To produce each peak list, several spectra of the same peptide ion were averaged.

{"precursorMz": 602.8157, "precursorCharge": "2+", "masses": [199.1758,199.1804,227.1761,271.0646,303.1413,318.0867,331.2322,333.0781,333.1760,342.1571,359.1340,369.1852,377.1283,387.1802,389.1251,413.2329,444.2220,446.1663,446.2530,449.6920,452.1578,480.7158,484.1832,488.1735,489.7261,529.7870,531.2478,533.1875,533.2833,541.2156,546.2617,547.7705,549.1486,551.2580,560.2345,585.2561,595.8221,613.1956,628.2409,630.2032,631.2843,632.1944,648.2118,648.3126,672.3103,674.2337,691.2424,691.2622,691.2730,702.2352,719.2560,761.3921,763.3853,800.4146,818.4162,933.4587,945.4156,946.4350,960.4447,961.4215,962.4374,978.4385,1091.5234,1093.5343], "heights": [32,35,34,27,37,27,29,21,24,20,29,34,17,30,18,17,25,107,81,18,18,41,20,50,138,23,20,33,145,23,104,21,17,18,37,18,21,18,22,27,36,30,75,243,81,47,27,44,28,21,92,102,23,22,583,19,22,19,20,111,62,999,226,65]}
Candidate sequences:
  IIC(cam)GLDSDALK | secure
Cleavages seen: 9 of 10
Peak assignments:
331.2322: y3
446.2530: y4
533.2833: y5
648.3126: y6
761.3921: y7
818.4162: y8
978.4385: y9
489.7261: y9++
1091.5234: y10
546.2617: y10++
227.1761: b2
444.2220: b4
945.4156: b9
631.2843: y6-NH3
800.4146: y8-H2O
960.4447: y9-H2O
961.4215: y9-NH3
480.7158: y9-H2O++
369.1852: b3-H2O
199.1804: a2
318.0867: int DSD
387.1802: int SDAL
389.1251: int DSDA
446.1663: int C(cam)GLD
946.4350: b9 M+1
962.4374: y9-NH3 M+1

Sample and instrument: Taxonomy: Zea mays. The data were collected using CID fragmentation.